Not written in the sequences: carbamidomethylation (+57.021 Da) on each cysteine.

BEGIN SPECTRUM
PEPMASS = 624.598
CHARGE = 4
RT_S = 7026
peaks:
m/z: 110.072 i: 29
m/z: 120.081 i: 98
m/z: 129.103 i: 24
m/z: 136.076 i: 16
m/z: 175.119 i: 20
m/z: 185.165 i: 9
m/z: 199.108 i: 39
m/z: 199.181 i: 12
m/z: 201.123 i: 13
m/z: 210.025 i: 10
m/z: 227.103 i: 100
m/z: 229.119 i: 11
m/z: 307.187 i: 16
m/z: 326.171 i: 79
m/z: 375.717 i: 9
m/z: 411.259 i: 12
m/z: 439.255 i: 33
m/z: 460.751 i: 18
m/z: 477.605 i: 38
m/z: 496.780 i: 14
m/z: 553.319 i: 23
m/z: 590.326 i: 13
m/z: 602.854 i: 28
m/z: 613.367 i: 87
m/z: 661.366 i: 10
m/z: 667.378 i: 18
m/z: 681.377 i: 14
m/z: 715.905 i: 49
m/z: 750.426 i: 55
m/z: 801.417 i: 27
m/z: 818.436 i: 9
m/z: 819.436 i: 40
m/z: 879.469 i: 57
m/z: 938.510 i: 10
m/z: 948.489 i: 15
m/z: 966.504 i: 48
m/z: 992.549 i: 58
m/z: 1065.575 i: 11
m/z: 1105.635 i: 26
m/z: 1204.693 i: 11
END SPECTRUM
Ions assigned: {"y1": 175.119, "y5": 613.367, "y5++": 307.187, "y6": 750.426, "y6++": 375.717, "y7": 879.469, "y8": 992.549, "y8++": 496.780, "y9": 1105.635, "y9++": 553.319, "y10++": 602.854, "y11++": 667.378, "y12++": 715.905, "y12+++": 477.605, "b5": 590.326, "b6": 661.366, "b8": 819.436, "b9": 966.504, "b10": 1065.575, "b9-H2O": 948.489, "a9": 938.510, "internal PE-CO": 199.108, "internal EV-CO": 201.123, "internal PE": 227.103, "internal EV": 229.119, "internal VPE": 326.171, "internal PEVI": 439.255, "internal PEVIIE": 681.377, "immonium H": 110.072, "immonium F": 120.081, "immonium Y": 136.076}
Peptide call: KGYLQAGTFVPEVIIEHPELVR - 99%
Mods: none
Molecular formula: C116H183N29O32
Calculated mass: 2494.3584 Da
Precursor neutral mass: 2494.363 Da

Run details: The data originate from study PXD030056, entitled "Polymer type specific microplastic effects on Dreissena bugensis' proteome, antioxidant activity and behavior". The sample derives from Dreissena rostriformis bugensis. Conditions of this sample: material: digestive gland. The proteins had been digested by trypsin. What were the spectra measured on? Q Exactive HF-X.